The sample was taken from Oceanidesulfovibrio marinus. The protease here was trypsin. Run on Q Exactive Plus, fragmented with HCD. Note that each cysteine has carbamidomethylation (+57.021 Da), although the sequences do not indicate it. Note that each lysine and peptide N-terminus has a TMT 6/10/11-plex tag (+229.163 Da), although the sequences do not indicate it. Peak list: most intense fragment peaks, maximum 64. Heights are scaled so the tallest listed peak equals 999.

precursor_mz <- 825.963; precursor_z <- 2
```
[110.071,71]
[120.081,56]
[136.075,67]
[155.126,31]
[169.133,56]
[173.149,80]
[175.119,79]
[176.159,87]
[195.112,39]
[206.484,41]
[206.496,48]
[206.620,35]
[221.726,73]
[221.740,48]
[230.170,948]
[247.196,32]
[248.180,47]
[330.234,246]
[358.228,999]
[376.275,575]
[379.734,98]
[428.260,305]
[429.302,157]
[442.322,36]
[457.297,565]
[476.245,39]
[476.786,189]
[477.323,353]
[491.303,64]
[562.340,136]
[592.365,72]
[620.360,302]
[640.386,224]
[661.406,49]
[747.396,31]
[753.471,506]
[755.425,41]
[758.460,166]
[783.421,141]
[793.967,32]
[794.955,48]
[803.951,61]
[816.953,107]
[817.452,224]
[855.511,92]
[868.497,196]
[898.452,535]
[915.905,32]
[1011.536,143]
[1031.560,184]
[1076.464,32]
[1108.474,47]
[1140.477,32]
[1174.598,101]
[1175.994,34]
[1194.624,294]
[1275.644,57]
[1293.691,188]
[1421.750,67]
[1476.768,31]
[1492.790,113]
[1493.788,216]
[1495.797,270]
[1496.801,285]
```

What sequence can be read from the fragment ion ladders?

Neutral precursor mass: 1649.911 Da, from m/z 825.963 at charge 2+.

From the C-terminus, the y series, with water plus one proton (19.018) as its origin:
y1 376.275: +357.257 = K(+229.16)
y2 477.323: +101.048 = T
y3 640.386: +163.063 = Y
y4 753.471: +113.085 = L/I
y5 868.497: +115.026 = D
y6 1031.560: +163.063 = Y
y7 1194.624: +163.064 = Y
y8 1293.691: +99.067 = V
MH+ - last y ion: 357.23 = Q with the terminal +229.16

Reading from the N-terminal end, the b series starts at a proton (1.007):
b1 358.228: +357.221 = Q with the terminal +229.16
b2 457.297: +99.069 = V
b3 620.360: +163.063 = Y
b4 783.421: +163.061 = Y
b5 898.452: +115.031 = D
b6 1011.536: +113.084 = L/I
b7 1174.598: +163.062 = Y
b8 1275.644: +101.046 = T
Remaining mass between the last b ion and MH+ - H2O: 357.26 = K(+229.16)

The spectrum is assigned to QVYYDLYTK, calculated mass 1649.907 Da. The mass differences alone cannot distinguish L from I.

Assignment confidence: secure
Fragment matches:
Y immonium: 136.075
cleaved tag: 230.170
a1: 330.234
b1: 358.228
y1: 376.275
a2: 429.302
b2: 457.297
y2: 477.323
a3: 592.365
b3: 620.360
y3: 640.386
y4: 753.471
a4: 755.425
b4: 783.421
p-H2O(2+): 816.953
p-NH3(2+): 817.452
y5: 868.497
b5: 898.452
b6: 1011.536
y6: 1031.560
b7: 1174.598
y7: 1194.624
b8: 1275.644
y8: 1293.691